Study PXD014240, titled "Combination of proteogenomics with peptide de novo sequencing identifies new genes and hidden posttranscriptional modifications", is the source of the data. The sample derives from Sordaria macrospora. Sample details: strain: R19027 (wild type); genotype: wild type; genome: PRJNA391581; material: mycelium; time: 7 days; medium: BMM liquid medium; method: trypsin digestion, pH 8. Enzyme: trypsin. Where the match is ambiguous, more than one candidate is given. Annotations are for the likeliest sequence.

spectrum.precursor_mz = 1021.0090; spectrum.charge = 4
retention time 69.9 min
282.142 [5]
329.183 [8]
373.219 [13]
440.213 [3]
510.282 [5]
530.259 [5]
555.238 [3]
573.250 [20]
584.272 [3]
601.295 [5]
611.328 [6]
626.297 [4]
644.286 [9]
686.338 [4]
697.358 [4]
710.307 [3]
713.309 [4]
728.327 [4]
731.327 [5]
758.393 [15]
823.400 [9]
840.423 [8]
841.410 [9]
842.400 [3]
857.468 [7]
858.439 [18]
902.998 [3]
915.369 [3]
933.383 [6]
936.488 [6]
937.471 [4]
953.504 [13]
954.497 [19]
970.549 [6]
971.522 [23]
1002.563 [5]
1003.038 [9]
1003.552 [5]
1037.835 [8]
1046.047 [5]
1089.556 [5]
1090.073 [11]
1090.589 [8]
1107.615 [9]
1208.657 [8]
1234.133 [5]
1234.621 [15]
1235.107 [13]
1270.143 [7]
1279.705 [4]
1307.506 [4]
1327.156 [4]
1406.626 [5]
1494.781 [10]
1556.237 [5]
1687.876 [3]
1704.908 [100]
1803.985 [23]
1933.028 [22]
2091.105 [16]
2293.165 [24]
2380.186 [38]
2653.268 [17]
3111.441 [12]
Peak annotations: 373.22 is y3 +PTR, 510.28 is y4 +H, 611.33 is y5 +T, 758.39 is y6 +F, 857.47 is y7 +V, 970.55 is y8 +L, 1107.62 is y9 +H, 1208.66 is y10 +T, 1279.71 is y11 +A, 1494.78 is y13 +SQ, 1704.91 is y15 +PL, 1803.99 is y16 +V, 1933.03 is y17 +E, 2091.11 is y19 +SA, 1046.05 is y19++, 1089.56 is y20++ +S, 2293.17 is y21 +D, 2380.19 is y22 +S, 1234.13 is y23++ +S, 2653.27 is y25 +DA, 1327.16 is y25++, 329.18 is b4, 530.26 is b6 +SN, 858.44 is b9 +SQI, 971.52 is b10 +I, 3111.44 is b32, 1556.24 is b32++, 1090.59 is y9-NH3, 1687.88 is y15-NH3, 728.33 is b8-NH3, 840.42 is b9-H2O, 841.41 is b9-NH3, 953.50 is b10-H2O, 954.50 is b10-NH3, 573.25 is int. PTTSAD
ID: GSIASNSQIIPTTSADASSDSSAEVPLSQATHLVFTHPTR
Confidence: near certain
Modified residues: none | Monoisotopic mass: 4080.0036 Da | Precursor error: +0.8 ppm | Explained intensity: 75% | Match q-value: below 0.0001 | Organism: Sordaria macrospora | Order not shown by the fragments: G1-A4, S5-N6, S7-I9, P11-A15, D16-A17, S22-A23, P26-L27, S28-Q29, P38-R40